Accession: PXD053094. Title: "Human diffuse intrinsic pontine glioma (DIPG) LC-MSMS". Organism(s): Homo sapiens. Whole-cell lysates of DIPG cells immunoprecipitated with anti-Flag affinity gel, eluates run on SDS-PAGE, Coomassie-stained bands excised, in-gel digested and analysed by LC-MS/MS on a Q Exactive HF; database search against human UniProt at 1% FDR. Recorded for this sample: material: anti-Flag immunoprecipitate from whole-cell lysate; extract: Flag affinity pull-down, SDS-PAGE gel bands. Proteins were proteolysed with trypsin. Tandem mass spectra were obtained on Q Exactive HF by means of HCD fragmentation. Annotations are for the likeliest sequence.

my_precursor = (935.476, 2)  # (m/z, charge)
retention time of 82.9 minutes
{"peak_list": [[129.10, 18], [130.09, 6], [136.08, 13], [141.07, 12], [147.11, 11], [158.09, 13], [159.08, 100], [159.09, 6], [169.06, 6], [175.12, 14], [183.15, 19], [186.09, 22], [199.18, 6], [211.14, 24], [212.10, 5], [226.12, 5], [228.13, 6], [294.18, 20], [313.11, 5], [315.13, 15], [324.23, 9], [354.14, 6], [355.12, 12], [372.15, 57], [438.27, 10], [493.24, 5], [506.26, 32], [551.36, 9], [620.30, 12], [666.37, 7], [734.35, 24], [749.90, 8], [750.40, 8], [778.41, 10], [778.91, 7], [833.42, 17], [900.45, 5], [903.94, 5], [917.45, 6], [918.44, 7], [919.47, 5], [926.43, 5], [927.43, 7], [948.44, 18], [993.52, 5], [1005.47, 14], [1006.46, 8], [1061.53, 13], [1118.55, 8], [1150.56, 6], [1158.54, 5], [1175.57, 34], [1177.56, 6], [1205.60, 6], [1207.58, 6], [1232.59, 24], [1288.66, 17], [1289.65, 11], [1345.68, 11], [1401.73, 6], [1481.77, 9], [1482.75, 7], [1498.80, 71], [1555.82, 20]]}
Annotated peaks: 147.11 -> y1; 294.18 -> y2; 506.26 -> y4; 620.30 -> y5; 734.35 -> y6; 833.42 -> y7; 948.44 -> y8; 1061.53 -> y9; 1175.57 -> y10; 1288.66 -> y11; 1401.73 -> y12; 1498.80 -> y13; 749.90 -> y13^2; 372.15 -> b3; 129.10 -> y1-H2O; 130.09 -> y1-NH3; 1158.54 -> y10-NH3; 1481.77 -> y13-NH3; 354.14 -> b3-H2O; 355.12 -> b3-NH3; 183.15 -> internal PL-CO; 211.14 -> internal PL; 212.10 -> internal NP; 228.13 -> internal IN; 324.23 -> internal PLI; 438.27 -> internal PLIN; 551.36 -> internal PLINL; 750.40 -> y13^2 iso1
Top candidate: (cam)-NAEPLINLDVNNPDFK 0.60; alternatively NAE(cam)PLINLDVNNPDFK 0.05
Observed mass: 1868.937 Da